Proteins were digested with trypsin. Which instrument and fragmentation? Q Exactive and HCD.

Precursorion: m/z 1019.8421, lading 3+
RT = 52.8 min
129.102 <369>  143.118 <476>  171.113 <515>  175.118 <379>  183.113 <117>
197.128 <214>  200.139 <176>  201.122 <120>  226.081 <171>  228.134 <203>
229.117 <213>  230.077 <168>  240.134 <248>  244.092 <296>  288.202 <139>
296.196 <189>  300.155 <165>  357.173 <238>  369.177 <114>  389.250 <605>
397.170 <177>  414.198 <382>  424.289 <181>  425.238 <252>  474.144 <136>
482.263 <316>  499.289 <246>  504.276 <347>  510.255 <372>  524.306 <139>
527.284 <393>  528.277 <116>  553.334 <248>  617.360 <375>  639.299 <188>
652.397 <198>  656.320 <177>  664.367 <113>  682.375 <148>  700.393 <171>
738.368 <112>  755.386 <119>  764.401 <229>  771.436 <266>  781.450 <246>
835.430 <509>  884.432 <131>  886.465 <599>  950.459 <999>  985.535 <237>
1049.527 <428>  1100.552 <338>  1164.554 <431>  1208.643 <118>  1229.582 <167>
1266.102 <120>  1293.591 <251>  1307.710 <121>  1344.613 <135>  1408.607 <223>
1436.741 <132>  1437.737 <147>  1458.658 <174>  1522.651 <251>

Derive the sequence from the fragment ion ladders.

The precursor at m/z 1019.8421 with charge 3+ has a neutral mass of 3056.504 Da.

y ladder, starting at 19.018 for water plus a proton, read from the C-terminus:
y1 175.118: +156.100 = R
y2 288.202: +113.084 = L/I
y3 389.250: +101.048 = T
y4 504.276: +115.026 = D
y5 617.360: +113.084 = L/I
y6 764.401: +147.041 = M(+15.99)
y7 835.430: +71.029 = A
y8 950.459: +115.029 = D
y9 1049.527: +99.068 = V
y10 1164.554: +115.027 = D
y11 1293.591: +129.037 = E
y12 1408.607: +115.016 = D
y13 1522.651: +114.044 = N
MH+ - last y ion: 1534.86 = a gap of unknown composition

The b ladder begins at 1.007 (a proton) and is read from the N-terminus:
b2 171.113: +170.106 = a gap, perhaps A + V, or G + L/I
b3 300.155: +129.042 = E
b4 414.198: +114.043 = N
b5 527.284: +113.086 = L/I
b6 656.320: +129.036 = E
b7 755.386: +99.066 = V
b8 884.432: +129.046 = E
b? 1208.643: +324.211 = a gap of unknown composition
b? 1307.710: +99.067 = V
b? 1436.741: +129.031 = E

Across the two ladders, b 1436.741 to the complement of y 1522.651: 99.13 = V

Sequence with mass gaps: (170.106 Da)ENLEVE(324.211 Da)VEVNDEDVDAM(+15.99)LDTLR. L stands for leucine or isoleucine, which have the same mass.

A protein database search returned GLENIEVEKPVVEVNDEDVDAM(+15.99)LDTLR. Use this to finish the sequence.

170.106 = GL (calculated 170.106)
324.211 = KPV (calculated 324.216)
Whole peptide: calculated 3056.486 Da, measured 3056.504.

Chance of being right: 99%
Marked peaks:
175.118  y1
288.202  y2
389.250  y3
504.276  y4
617.360  y5
764.401  y6
835.430  y7
950.459  y8
1049.527  y9
1164.554  y10
1293.591  y11
1408.607  y12
1522.651  y13
1266.102  y22 2+
171.113  b2
300.155  b3
414.198  b4
527.284  b5
656.320  b6
755.386  b7
884.432  b8
1208.643  b11
1307.710  b12
1436.741  b13
700.393  y6-CH4SO
771.436  y7-CH4SO
886.465  y8-CH4SO
1100.552  y10-CH4SO
1458.658  y13-CH4SO
397.170  b4-NH3
510.255  b5-NH3
639.299  b6-NH3
738.368  b7-NH3
143.118  a2
499.289  a5
197.128  PV internal
200.139  NI-CO internal
201.122  EV-CO internal
226.081  EN-H2O internal
228.134  NI internal
229.117  EV internal
230.077  ND internal
244.092  EN internal
296.196  PVV internal
357.173  LEN internal
424.289  KPVV internal
425.238  PVVE internal
474.144  NDED internal
524.306  PVVEV internal
1437.737  b13 13C